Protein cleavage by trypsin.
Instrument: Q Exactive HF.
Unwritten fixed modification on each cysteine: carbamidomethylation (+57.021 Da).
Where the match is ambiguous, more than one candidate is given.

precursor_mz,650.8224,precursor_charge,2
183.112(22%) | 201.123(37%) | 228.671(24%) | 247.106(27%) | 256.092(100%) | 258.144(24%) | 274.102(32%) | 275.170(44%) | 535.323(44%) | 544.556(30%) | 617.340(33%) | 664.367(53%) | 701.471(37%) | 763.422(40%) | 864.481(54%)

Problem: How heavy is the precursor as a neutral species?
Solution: 1299.630 Da [(m/z − 1.00728) × 2].

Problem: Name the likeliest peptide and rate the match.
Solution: GSEYTVEFLQK
Assignment confidence: 99%
Not ruled out: n/a

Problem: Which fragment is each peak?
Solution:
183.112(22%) TV-H2O internal | 201.123(37%) TV internal | 228.671(24%) n/a | 247.106(27%) n/a | 256.092(100%) b3-H2O | 258.144(24%) y2-NH3 | 274.102(32%) b3 | 275.170(44%) y2 | 535.323(44%) y4 | 544.556(30%) n/a | 617.340(33%) n/a | 664.367(53%) y5 | 701.471(37%) n/a | 763.422(40%) y6 | 864.481(54%) y7

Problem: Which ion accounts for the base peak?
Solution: You are looking at b3-H2O at m/z 256.092, which corresponds to the first 3 residues (GSE), charge 1+ after loss of water.

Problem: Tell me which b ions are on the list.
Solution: b3.

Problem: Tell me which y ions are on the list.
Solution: y2, y4, y5, y6 and y7.

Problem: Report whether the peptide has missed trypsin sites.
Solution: No missed cleavages.